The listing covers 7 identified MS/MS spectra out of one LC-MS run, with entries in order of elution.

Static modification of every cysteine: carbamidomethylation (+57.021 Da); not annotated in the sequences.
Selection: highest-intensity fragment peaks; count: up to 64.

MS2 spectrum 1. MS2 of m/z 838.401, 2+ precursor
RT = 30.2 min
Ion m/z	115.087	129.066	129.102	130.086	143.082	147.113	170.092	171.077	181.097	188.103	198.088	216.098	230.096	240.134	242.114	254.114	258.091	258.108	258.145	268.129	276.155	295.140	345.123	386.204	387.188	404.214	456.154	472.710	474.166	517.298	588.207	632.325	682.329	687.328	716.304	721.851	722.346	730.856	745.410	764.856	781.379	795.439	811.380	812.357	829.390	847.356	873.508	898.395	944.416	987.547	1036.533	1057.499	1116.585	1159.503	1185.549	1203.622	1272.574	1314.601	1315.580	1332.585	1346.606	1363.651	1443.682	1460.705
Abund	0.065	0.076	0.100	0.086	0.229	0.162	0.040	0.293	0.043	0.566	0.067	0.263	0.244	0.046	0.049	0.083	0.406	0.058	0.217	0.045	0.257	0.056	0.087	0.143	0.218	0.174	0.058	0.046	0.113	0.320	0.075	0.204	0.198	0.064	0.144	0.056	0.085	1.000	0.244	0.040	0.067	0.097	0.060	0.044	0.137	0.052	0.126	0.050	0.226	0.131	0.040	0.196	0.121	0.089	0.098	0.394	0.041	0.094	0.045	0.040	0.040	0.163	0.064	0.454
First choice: NTPCSENKLDIQEK
Est. probability: 0.99
Formula: C68H114N20O27S; Intensity explained: 77%
Peak annotations:
mz,ion
730.856,y12++
188.103,a2
1460.705,y12
258.091,PC internal
1203.622,y10
517.298,y4
216.098,b2
276.155,y2
745.410,y6
230.096,PC-CO internal
387.188,y3-NH3
258.145,y2-H2O
632.325,y5
682.329,y11++
404.214,y3
1363.651,y11
147.113,y1
716.304,PCSENK internal
386.204,y3-H2O
829.390,parent-H2O++
987.547,y8
873.508,y7
1116.585,y9
474.166,PCSE internal
129.102,y1-H2O
1159.503,b10
345.123,PCS internal
130.086,y1-NH3
722.346,y12-NH3++
588.207,PCSEN internal
781.379,y13++
198.088,b2-H2O
1443.682,y12-NH3
456.154,b4-NH3
258.108,QE internal
721.851,y12-H2O++
295.140,b3-H2O

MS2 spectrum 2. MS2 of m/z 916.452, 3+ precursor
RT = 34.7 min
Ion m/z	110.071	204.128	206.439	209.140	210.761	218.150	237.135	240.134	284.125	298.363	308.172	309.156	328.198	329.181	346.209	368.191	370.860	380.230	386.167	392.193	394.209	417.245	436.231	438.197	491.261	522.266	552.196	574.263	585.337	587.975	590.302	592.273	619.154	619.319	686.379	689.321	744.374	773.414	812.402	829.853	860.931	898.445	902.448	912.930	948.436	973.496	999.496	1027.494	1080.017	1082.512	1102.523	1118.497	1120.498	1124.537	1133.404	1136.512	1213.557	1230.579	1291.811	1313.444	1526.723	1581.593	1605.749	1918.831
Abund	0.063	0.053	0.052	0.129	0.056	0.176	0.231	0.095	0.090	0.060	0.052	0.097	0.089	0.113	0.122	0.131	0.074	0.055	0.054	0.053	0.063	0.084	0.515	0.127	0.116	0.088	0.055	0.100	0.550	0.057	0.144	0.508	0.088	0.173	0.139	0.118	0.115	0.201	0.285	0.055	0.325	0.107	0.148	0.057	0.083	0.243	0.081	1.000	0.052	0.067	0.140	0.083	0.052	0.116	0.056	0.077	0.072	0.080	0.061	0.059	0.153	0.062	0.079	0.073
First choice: HVAQPGPGPGEPPPAQQEAESTPAAQAK
Est. probability: 0.99
Formula: C118H183N35O41; Intensity explained: 74%
Peak annotations:
mz,ion
1027.494,b11
585.337,y6
436.231,b4
860.931,y17++
812.402,y16++
973.496,y10
237.135,b2
773.414,y8
218.150,y2
619.319,PPPAQQ internal
1526.723,y15
902.448,y9
590.302,b6
1102.523,y11
686.379,y7
368.191,PAAQ internal
209.140,a2
438.197,PGPGE internal
346.209,y3
1124.537,b12
491.261,PPPAQ internal
744.374,b8
329.181,y3-NH3
898.445,b10
309.156,PGPG internal
240.134,PAA internal
284.125,PGE internal
328.198,y3-H2O
522.266,PPAQQ internal
417.245,y4
999.496,a11
1230.579,y12
1213.557,y12-NH3
110.071,imm. H
394.209,PPAQ internal
386.167,QQE internal
308.172,b3

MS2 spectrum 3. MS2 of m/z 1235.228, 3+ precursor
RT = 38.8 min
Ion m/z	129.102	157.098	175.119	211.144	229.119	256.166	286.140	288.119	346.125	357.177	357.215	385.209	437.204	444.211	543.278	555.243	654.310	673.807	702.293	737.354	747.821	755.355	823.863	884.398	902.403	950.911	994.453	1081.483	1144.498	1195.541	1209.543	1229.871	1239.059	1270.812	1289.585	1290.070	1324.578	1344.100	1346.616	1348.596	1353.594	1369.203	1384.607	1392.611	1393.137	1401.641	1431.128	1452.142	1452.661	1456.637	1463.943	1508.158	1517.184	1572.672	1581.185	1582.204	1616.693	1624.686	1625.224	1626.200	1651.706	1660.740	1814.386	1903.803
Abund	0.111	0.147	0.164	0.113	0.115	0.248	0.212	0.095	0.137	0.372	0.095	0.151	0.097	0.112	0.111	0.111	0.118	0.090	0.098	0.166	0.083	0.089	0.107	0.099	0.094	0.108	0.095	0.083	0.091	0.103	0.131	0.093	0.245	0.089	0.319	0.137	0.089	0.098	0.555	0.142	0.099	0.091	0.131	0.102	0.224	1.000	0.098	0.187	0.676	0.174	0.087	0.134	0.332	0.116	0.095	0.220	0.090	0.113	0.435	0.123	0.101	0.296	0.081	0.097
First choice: VGVEASEETPQTSSSSARPGTPSDHQSQEASQFER
Est. probability: 0.90
Formula: C150H235N47O63; Intensity explained: 56%
Peak annotations:
mz,ion
1401.641,y26++
1346.616,y11
357.177,GVEA internal
256.166,b3
1239.059,b25-H2O++
1393.137,y26-NH3++
286.140,GVE internal
1452.142,y27++
737.354,y6
175.119,y1
385.209,b4
157.098,b2
346.125,SEE internal
1508.158,y28-NH3++
1384.607,b14-H2O
1209.543,y10
654.310,b7-H2O
1572.672,y29-NH3++
229.119,VE internal
129.102,a2
555.243,PGTPSD internal
543.278,b6
950.911,y17++
1392.611,y26-H2O++
1651.706,y31-NH3++
884.398,b9-H2O
1344.100,y25-H2O++
288.119,EAS internal
357.215,a4
994.453,y8
1581.185,y29++
902.403,b9
673.807,y11++
1081.483,y9

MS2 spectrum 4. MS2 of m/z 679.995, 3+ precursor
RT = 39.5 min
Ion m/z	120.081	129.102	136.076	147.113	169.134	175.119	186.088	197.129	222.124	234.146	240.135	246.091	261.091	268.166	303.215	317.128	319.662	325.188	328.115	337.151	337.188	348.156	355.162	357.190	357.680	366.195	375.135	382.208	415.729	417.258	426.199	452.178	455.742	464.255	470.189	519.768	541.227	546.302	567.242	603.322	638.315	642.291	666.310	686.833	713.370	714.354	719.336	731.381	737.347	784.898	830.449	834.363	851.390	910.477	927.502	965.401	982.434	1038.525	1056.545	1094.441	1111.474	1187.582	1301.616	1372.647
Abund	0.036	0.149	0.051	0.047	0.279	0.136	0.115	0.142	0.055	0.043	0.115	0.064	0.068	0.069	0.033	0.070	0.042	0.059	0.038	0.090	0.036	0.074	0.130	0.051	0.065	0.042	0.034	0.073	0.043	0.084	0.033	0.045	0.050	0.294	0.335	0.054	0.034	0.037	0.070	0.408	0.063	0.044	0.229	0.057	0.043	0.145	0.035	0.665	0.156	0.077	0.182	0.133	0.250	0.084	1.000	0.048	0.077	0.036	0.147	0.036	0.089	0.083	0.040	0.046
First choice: [Gln->pyro-Glu]-QKDDPVANMEPVQGENKR
Est. probability: 0.99
Formula: C84H136N26O31S; Intensity explained: 92%
Peak annotations:
mz,ion
927.502,y8
731.381,y6
603.322,y5
470.189,b4
464.255,y8++
169.134,PV-CO internal
851.390,b8
666.310,b6
830.449,y7
737.347,b7
1056.545,y9
714.354,y6-NH3
197.129,PV internal
175.119,y1
834.363,b8-NH3
355.162,b3
186.088,AN internal
240.135,b2
337.151,b3-H2O
1111.474,b10
910.477,y8-NH3
417.258,y3
1187.582,y10
784.898,y14++
982.434,b9
382.208,PVAN internal
317.128,ANM internal
567.242,b5
268.166,PVA internal
261.091,ME internal
357.680,y6-NH3++
246.091,NM internal
638.315,a6
325.188,PVQ internal
686.833,y12++
222.124,b2-H2O
519.768,y9-H2O++
357.190,y6-H2O++
455.742,y8-NH3++
965.401,b9-NH3
452.178,b4-H2O
642.291,PVANME internal
713.370,y6-H2O
415.729,y7++
366.195,y6++
328.115,DDP internal
546.302,y4
1094.441,b10-NH3
719.336,b7-H2O
375.135,NME internal
303.215,y2
426.199,b8++

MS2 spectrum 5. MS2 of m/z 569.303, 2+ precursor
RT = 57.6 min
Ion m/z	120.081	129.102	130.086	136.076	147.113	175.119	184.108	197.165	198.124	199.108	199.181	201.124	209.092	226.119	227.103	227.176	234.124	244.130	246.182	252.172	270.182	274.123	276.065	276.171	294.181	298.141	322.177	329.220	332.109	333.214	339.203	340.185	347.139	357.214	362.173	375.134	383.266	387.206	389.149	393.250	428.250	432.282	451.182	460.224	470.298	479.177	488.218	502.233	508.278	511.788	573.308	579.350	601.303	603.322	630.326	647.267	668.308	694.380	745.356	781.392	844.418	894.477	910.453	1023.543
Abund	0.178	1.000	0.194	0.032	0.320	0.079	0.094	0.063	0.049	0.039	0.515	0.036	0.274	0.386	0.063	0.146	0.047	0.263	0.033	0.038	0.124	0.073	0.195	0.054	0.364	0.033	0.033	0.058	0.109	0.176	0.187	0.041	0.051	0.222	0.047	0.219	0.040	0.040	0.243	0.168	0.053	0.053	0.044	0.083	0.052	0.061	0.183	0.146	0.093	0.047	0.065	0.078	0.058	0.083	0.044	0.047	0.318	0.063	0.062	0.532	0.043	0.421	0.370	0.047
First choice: DKLLCDVFK
Est. probability: 0.99
Formula: C51H84N12O15S; Intensity explained: 74%
Peak annotations:
mz,ion
129.102,y1-H2O
781.392,y6
199.181,LL-CO internal
894.477,y7
226.119,b2-H2O
294.181,y2
147.113,y1
668.308,y5
244.130,b2
389.149,LCD internal
357.214,b3
375.134,CDV internal
276.065,CD internal
130.086,y1-NH3
339.203,b3-H2O
488.218,LCDV internal
120.081,imm. F
393.250,y3
227.176,LL internal
502.233,LLCD internal
508.278,y4
274.123,LC internal
227.103,b2-NH3
745.356,b6
329.220,a3
276.171,y2-H2O
470.298,b4
511.788,y8++
362.173,DVF internal
630.326,b5
844.418,b7
340.185,b3-NH3
387.206,LLC internal

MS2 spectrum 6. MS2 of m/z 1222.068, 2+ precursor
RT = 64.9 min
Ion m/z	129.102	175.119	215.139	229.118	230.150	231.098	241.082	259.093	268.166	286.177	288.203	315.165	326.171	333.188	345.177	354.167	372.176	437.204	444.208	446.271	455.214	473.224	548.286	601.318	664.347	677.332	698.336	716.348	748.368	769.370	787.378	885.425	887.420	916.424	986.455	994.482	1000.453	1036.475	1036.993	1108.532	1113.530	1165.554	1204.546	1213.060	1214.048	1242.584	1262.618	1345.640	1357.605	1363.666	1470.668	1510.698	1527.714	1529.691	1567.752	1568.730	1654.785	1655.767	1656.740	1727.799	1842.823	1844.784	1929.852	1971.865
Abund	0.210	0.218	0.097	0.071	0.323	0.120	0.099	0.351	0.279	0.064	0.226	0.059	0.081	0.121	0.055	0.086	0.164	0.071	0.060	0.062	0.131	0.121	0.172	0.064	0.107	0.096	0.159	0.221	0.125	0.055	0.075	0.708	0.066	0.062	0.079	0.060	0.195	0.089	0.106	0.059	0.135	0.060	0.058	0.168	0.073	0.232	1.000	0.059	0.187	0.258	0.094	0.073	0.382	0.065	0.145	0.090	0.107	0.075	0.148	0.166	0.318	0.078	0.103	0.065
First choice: EEITKDAEGLDEIDHAEMELR
Est. probability: 0.99
Formula: C101H163N27O41S; Intensity explained: 62%
Peak annotations:
mz,ion
885.425,y7
1527.714,y13
259.093,b2
230.150,TK internal
1842.823,y16
1242.584,y10
288.203,y2
716.348,b6
175.119,y1
1000.453,y8
1357.605,y11
548.286,y4
1213.060,parent-H2O++
1727.799,y15
372.176,b3
698.336,b6-H2O
1656.740,y14
1113.530,y9
455.214,b4-H2O
748.368,y6
473.224,b4
231.098,a2
241.082,b2-H2O
215.139,IT internal
677.332,y5
1036.475,y18++
354.167,b3-H2O
787.378,b7
1510.698,y13-NH3
229.118,LD internal
601.318,b5
916.424,b8
444.208,KDAE internal
315.165,KDA internal
345.177,TKD internal
769.370,b7-H2O

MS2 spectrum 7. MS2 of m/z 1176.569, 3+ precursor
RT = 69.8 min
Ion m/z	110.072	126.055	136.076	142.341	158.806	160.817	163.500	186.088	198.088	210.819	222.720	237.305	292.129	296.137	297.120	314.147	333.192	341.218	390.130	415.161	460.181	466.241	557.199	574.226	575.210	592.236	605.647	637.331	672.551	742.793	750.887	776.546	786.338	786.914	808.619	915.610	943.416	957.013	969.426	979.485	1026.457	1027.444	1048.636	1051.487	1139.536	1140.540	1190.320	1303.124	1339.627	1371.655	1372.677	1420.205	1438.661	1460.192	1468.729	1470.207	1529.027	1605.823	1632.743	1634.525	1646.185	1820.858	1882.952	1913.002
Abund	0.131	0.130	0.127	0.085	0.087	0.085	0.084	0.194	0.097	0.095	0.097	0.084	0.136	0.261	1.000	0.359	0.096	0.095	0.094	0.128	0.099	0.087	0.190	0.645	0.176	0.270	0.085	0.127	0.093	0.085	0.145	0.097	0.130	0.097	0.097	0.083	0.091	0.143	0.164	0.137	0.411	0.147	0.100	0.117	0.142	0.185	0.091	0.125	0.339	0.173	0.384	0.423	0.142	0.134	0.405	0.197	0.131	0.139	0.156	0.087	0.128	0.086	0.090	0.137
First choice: QGQYDPPPGASNILGLEASGHVAELGPGCQGHWK
Est. probability: 0.90
Formula: C154H231N45O49S; Intensity explained: 58%
Peak annotations:
mz,ion
297.120,b3-NH3
574.226,b5-H2O
1420.205,y28++
1026.457,y9
1468.729,y29++
314.147,b3
1339.627,y12
592.236,b5
296.137,b3-H2O
186.088,b2
1140.540,y10 M+1
575.210,b5-NH3
1371.655,y27++
969.426,y8
1632.743,y15
1139.536,y10
1438.661,y13
292.129,QY internal
1460.192,y29-NH3++
110.072,imm. H
786.338,b7
136.076,imm. Y
460.181,b4-NH3
333.192,y2
341.218,NIL internal

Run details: The origin of the sample is Homo sapiens. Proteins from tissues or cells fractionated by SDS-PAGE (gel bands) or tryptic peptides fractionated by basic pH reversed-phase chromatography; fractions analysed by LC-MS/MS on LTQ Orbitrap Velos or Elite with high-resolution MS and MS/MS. Experimental condition: clinical group: histologically normal; time: adult; material: testis; extract: basic reversed-phase peptide fractionation; method: basic reversed-phase fractionation, LTQ Orbitrap Elite; fraction: 15. Proteolytic enzyme: trypsin. For these spectra the fragmentation method was HCD.